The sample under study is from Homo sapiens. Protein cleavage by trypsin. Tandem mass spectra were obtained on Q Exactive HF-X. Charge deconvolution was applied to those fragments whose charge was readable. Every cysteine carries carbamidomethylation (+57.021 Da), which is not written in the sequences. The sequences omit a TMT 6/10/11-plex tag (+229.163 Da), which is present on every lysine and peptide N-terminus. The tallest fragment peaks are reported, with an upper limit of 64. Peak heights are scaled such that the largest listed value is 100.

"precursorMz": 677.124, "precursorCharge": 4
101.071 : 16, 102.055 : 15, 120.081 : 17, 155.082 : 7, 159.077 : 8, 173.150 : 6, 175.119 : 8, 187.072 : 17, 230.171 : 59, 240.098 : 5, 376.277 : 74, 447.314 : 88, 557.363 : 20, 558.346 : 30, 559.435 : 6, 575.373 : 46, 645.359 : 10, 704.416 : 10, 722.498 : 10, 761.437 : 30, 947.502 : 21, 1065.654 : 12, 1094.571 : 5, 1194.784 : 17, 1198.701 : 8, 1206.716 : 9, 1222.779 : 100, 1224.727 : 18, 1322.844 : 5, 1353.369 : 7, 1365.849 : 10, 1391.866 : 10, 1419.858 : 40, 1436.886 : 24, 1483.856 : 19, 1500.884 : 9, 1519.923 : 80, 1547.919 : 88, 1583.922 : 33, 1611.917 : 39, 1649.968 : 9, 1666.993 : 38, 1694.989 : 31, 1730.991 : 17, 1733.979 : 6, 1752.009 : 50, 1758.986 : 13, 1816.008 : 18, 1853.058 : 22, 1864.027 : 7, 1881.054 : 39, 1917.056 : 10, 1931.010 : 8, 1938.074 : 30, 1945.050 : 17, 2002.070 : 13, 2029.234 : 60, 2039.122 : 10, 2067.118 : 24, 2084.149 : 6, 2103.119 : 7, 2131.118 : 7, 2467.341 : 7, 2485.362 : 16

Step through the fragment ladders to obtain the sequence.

Precursor m/z = 677.124, charge = 4+, neutral mass = 2704.467 Da.

y series, read from the C-terminus, beginning at water plus a proton (19.018):
y1 376.277: +357.259 = K(+229.16)
y2 447.314: +71.037 = A
y3 575.373: +128.059 = Q
y4 704.416: +129.043 = E
y5 761.437: +57.021 = G
y(n) 947.502: +186.065 = maybe W, or A + D, or E + G; order not shown
y(n) 1094.571: +147.069 = F
Delta (MH+ - last y): 1610.90 = a stretch that the mass alone does not identify

The b series is read from the N-terminus and starts from a proton (1.007):
b(n) 1222.779: +1221.772 = a stretch that the mass alone does not identify
b(n) 1483.856: +261.077 = maybe C(+57.02) + T, or M(+15.99) + N; order not shown
b(n) 1611.917: +128.061 = Q
b(n) 1758.986: +147.069 = F
b(n) 1816.008: +57.022 = G
b(n) 1945.050: +129.042 = E
b(n) 2002.070: +57.020 = G
b(n) 2131.118: +129.048 = E
Gap from the last b ion to MH+ - H2O: 556.35 = a stretch that the mass alone does not identify

So far the sequence reads <gap 1221.772><gap 261.077>QFGEGEQAK, with masses in place of the unread parts.

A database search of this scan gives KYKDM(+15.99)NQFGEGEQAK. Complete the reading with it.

The gap of 1221.772 is (+229.16)-K(+229.16)YK(+229.16)D, calculated 1221.769.
The gap of 261.077 is M(+15.99)N, calculated 261.078.
The whole peptide comes to 2704.467 Da, against 2704.467 measured.

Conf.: confident
Assignments: 101.071: immonium Q | 102.055: immonium E | 120.081: immonium F | 230.171: cleaved tag | 376.277: y1 | 447.314: y2 | 557.363: y3-H2O | 558.346: y3-NH3 | 559.435: a1 | 575.373: y3 | 704.416: y4 | 722.498: a2 | 761.437: y5 | 947.502: y7 | 1094.571: y8 | 1194.784: a4 | 1222.779: b4 | 1419.858: b6-CH4SO | 1483.856: b6 | 1547.919: b7-CH4SO | 1583.922: a7 | 1611.917: b7 | 1694.989: b8-CH4SO | 1730.991: a8 | 1752.009: b9-CH4SO | 1758.986: b8 | 1816.008: b9 | 1881.054: b10-CH4SO | 1917.056: a10 | 1938.074: b11-CH4SO | 1945.050: b10 | 2002.070: b11 | 2067.118: b12-CH4SO | 2103.119: a12 | 2131.118: b12